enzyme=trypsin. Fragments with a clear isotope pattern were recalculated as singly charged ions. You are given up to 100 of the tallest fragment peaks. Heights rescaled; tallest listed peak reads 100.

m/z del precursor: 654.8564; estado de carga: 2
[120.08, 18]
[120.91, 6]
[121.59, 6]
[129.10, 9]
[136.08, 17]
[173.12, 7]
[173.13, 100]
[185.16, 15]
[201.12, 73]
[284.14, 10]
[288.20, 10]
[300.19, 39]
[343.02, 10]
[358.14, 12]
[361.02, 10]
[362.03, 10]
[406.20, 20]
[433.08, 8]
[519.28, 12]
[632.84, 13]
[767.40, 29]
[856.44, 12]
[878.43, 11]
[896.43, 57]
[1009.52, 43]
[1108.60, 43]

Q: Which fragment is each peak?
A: y4 = 406.20, y5 = 519.28, y7 = 767.40, y8 = 896.43, y9 = 1009.52, y10 = 1108.60, b2 = 201.12, b3 = 300.19, y1-H2O = 129.10, y8-H2O = 878.43, a2 = 173.13, Imm-F = 120.08

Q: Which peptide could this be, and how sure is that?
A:
  SIVIETFLGDSK (0.99)

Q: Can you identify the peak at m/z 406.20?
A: m/z 406.20 represents y4, namely the last 4 residues (GDSK), charge 1+.